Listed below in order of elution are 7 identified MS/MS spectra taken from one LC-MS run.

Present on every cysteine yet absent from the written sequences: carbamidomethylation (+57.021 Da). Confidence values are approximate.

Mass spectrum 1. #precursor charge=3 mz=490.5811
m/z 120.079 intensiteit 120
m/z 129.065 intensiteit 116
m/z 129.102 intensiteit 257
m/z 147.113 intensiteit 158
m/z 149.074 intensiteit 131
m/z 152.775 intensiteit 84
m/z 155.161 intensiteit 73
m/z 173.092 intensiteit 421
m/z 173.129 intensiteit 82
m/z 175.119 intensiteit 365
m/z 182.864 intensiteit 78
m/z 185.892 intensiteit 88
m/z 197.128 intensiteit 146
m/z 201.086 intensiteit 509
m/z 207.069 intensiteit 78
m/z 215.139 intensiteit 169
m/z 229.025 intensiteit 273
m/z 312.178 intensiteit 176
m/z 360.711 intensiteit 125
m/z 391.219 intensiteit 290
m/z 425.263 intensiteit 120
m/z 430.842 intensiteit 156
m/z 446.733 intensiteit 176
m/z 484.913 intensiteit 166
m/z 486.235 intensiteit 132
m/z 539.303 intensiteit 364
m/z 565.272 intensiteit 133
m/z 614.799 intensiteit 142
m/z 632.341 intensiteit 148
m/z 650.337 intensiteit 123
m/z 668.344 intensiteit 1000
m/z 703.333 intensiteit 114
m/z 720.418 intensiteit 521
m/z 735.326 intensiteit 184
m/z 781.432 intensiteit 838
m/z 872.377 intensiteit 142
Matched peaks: 147.113 -> y1 +K; 735.326 -> y5; 872.377 -> y6 +H; 486.235 -> y7++ +V; 565.272 -> y9++ +SA; 614.799 -> y10++ +V; 129.102 -> y1-H2O; 484.913 -> precursor-NH3+++
Candidate sequences:
1. QIVSAVHYCHQK	90%
Mods: only the fixed ones; Molecular formula: C64H100N20O18S; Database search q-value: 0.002; Protein's organism: Homo sapiens

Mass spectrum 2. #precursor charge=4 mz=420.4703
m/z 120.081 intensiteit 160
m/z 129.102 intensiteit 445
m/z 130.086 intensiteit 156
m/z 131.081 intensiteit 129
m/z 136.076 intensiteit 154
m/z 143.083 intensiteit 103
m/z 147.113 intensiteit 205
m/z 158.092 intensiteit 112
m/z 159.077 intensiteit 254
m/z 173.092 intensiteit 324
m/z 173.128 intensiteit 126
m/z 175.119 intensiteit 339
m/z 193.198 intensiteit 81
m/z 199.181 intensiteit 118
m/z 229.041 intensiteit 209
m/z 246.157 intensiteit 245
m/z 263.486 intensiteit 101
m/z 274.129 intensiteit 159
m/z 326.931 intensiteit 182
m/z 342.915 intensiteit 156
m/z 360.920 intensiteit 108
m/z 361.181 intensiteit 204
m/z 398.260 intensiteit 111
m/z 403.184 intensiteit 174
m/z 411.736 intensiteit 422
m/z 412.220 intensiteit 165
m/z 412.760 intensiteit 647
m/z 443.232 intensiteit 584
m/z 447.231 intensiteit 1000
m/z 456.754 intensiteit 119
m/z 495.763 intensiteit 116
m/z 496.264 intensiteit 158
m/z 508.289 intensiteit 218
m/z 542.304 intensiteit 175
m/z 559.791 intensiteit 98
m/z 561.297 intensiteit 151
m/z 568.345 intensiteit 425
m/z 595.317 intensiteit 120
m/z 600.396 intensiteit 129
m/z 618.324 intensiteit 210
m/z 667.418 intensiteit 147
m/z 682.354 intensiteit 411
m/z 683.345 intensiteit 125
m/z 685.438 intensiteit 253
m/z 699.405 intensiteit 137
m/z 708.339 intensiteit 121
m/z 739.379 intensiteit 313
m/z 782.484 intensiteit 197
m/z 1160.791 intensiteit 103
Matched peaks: 175.119 -> y1 +R; 246.157 -> y2 +A; 361.181 -> y3 +D; 561.297 -> y5 +SL; 618.324 -> y6 +G; 447.231 -> b8++; 495.763 -> b9++ +P; 559.791 -> b11++ +AG; 158.092 -> y1-NH3
Candidate sequences:
1. RPPRPSSDPAGSLDAR	90%
Mods: none; Molecular formula: C69H115N25O24; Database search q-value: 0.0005; Protein's organism: Homo sapiens
Likely co-fragmented peptide: TGSSFSVR (2+), giving 159.077 -> b2; 508.289 -> y4; 595.317 -> y5; 682.354 -> y6; 739.379 -> y7

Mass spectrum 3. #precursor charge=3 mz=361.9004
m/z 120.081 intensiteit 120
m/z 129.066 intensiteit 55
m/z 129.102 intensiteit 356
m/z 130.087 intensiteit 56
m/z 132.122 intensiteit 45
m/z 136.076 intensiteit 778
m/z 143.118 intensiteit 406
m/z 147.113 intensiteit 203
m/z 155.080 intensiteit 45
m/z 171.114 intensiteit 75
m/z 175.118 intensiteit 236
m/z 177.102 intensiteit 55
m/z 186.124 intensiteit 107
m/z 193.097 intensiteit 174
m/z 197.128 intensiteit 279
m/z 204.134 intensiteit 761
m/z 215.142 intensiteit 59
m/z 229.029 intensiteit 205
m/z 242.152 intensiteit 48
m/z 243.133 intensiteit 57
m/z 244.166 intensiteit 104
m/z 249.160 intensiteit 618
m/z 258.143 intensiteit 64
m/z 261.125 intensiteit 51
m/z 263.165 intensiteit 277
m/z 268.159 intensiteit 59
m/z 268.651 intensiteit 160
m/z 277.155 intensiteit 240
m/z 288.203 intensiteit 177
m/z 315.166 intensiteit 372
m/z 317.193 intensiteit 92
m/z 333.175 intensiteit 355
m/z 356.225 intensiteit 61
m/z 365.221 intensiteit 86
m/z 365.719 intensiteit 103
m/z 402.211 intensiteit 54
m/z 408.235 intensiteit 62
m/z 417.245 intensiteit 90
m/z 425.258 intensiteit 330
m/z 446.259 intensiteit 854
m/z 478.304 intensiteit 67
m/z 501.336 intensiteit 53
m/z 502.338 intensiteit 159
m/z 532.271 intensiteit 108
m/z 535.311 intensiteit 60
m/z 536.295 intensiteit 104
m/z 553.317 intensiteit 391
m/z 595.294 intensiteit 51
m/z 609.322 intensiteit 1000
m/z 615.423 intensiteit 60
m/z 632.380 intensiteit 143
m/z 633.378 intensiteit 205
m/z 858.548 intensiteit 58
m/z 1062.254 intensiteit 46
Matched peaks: 175.118 -> y1 +R; 288.203 -> y2 +L; 502.338 -> y4 +TI; 615.423 -> y5 +L; 858.548 -> y7 +DK; 478.304 -> y8++ +P; 356.225 -> precursor-NH3+++
Candidate sequences:
1. KPDKLTILR	90%
Mods: none; Molecular formula: C49H90N14O13; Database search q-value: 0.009

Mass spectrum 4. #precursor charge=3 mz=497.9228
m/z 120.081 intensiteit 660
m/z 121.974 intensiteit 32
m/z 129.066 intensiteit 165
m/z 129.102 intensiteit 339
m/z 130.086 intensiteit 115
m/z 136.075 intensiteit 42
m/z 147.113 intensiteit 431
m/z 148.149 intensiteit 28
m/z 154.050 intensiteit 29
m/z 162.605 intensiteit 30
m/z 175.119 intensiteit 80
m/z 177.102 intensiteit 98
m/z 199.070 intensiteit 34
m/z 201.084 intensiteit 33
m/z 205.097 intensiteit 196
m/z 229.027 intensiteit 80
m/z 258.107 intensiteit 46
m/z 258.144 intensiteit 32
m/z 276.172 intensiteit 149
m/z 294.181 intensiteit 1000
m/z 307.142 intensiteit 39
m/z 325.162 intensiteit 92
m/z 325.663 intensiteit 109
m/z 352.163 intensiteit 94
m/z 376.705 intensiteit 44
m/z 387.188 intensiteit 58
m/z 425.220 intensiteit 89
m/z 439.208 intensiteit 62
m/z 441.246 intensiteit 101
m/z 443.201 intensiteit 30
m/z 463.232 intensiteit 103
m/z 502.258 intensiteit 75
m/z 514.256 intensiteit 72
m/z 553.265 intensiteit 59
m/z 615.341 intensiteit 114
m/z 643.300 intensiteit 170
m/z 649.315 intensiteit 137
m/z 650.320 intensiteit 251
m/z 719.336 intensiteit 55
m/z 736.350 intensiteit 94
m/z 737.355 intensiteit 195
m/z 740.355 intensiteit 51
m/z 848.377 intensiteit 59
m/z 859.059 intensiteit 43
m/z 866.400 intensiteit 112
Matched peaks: 175.119 -> y1 +R; 502.258 -> y4 +ETP; 615.341 -> y5 +L; 376.705 -> y6++ +H; 514.256 -> b4; 643.300 -> b5 +E; 740.355 -> b6 +P; 439.208 -> b7++ +H; 650.320 -> b11-H2O++
Candidate sequences:
1. LREDEPHLETPR	99%
Mods: none; Molecular formula: C63H102N20O22; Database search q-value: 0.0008; Protein's organism: Homo sapiens

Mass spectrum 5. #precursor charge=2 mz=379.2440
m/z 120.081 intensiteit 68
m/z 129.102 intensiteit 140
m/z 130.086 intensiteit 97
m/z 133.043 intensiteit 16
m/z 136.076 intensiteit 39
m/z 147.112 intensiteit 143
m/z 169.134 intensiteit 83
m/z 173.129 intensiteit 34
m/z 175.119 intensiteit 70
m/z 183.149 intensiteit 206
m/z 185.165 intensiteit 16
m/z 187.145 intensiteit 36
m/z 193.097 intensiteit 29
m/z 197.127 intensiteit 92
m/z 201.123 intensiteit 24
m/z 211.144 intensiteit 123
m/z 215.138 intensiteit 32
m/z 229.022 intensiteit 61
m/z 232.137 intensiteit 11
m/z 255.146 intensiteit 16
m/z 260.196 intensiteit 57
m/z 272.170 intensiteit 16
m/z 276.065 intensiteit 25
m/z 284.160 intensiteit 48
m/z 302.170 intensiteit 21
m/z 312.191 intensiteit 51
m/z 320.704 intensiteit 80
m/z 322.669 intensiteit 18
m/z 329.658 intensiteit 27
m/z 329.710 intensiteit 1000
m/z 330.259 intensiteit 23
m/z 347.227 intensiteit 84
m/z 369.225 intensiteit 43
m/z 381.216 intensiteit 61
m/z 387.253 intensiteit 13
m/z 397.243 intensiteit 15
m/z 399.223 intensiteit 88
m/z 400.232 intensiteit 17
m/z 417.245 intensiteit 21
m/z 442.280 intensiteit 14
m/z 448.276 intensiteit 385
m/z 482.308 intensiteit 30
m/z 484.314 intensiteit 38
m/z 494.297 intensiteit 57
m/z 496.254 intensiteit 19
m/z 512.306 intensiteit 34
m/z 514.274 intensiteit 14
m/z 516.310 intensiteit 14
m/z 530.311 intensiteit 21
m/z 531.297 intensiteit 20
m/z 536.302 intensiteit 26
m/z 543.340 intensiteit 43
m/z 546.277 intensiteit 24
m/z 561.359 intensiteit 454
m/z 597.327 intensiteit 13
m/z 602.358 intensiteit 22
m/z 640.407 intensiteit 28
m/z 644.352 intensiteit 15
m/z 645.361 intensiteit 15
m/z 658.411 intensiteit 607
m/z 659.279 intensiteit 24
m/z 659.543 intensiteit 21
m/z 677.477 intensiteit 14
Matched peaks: 147.112 -> y1 +K; 260.196 -> y2 +L; 347.227 -> y3 +S; 448.276 -> y4 +T; 561.359 -> y5 +L; 658.411 -> y6 +P; 329.710 -> y6++; 197.127 -> b2 +VP; 129.102 -> y1-H2O; 130.086 -> y1-NH3; 640.407 -> y6-H2O; 320.704 -> y6-H2O++; 169.134 -> a2; 173.129 -> internal SL-CO; 183.149 -> internal PL-CO; 187.145 -> internal LT-CO; 201.123 -> internal SL; 211.144 -> internal PL; 215.138 -> internal LT; 284.160 -> internal LTS-H2O; 302.170 -> internal LTS; 312.191 -> internal PLT; 399.223 -> internal PLTS; 512.306 -> internal PLTSL
Candidate sequences:
1. VPLTSLK	99%
Mods: none; Molecular formula: C35H64N8O10; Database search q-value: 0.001; Protein's organism: Homo sapiens

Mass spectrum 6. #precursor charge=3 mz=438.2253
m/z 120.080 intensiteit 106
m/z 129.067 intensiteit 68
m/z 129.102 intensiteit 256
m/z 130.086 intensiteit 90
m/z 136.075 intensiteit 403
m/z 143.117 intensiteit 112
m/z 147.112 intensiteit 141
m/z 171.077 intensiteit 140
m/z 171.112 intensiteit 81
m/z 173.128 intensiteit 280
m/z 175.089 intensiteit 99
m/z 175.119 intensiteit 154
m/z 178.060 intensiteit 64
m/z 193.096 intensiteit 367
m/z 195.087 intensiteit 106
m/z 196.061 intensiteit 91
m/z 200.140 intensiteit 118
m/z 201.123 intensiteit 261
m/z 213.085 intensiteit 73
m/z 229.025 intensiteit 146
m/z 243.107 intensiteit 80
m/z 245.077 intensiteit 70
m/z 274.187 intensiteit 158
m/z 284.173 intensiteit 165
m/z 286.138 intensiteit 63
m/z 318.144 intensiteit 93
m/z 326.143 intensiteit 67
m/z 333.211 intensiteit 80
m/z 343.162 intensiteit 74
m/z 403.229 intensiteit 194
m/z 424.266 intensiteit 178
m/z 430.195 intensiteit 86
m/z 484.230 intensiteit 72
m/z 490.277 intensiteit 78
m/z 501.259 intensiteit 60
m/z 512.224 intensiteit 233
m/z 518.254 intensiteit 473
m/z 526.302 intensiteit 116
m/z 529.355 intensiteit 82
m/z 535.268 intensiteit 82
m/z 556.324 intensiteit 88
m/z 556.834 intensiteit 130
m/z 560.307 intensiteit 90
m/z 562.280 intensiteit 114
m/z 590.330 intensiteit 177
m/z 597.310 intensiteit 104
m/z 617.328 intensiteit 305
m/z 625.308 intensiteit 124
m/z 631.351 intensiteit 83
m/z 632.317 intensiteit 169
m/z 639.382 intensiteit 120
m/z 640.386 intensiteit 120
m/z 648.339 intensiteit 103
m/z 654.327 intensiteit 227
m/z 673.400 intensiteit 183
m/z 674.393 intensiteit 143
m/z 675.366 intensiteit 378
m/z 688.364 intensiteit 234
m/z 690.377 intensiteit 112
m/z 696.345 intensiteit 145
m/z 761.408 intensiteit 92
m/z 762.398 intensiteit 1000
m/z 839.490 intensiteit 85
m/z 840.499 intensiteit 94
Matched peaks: 175.119 -> y1 +R; 274.187 -> y2 +V; 403.229 -> y3 +E; 518.254 -> y4 +D; 617.328 -> y5 +V; 688.364 -> y6 +A; 195.087 -> b2 +GH; 512.224 -> b5 +PGY; 625.308 -> b6 +I; 696.345 -> b7 +A; 484.230 -> a5; 597.310 -> a6; 286.138 -> internal AVD; 318.144 -> internal PGY; 136.075 -> imm. Y
Candidate sequences:
1. GHPGYIAVDEVR	99%
Mods: none; Molecular formula: C58H89N17O18; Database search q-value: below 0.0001; Protein's organism: Homo sapiens

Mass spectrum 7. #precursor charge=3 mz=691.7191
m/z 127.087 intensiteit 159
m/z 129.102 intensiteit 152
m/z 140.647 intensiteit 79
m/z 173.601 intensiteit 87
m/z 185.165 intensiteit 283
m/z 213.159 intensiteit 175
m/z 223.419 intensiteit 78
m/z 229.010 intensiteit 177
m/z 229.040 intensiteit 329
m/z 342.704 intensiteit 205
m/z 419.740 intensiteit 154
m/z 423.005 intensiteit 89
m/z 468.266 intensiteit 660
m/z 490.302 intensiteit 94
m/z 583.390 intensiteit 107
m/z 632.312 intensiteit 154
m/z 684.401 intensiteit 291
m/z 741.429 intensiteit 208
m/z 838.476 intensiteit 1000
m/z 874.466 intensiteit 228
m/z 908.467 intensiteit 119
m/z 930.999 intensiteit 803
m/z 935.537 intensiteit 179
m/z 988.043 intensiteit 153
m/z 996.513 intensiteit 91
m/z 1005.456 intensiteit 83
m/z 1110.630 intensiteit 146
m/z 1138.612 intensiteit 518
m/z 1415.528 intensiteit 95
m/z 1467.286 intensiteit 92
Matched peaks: 490.302 -> y4; 684.401 -> y6 +PP; 342.704 -> y6++; 741.429 -> y7 +G; 838.476 -> y8 +P; 419.740 -> y8++; 935.537 -> y9 +P; 468.266 -> y9++; 874.466 -> y18++; 930.999 -> y19++ +L; 213.159 -> b2 +VL; 583.390 -> b5 +LTR; 1138.612 -> b12; 185.165 -> a2; 1110.630 -> a12
Candidate sequences:
1. VLLTRPGEGGTGPPGPPLTTR	90%
Mods: none; Molecular formula: C91H153N27O28; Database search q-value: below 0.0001; Protein's organism: Homo sapiens

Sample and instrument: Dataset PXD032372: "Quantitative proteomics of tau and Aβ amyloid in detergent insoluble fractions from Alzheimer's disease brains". The sample is from Homo sapiens. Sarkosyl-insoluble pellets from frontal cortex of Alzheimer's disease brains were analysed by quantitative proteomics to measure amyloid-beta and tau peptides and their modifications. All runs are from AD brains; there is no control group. Recorded for this sample: material: frontal cortex; clinical group: Alzheimer's disease. The protein sample was treated with trypsin for digestion. Spectra were recorded on Orbitrap Eclipse using HCD fragmentation.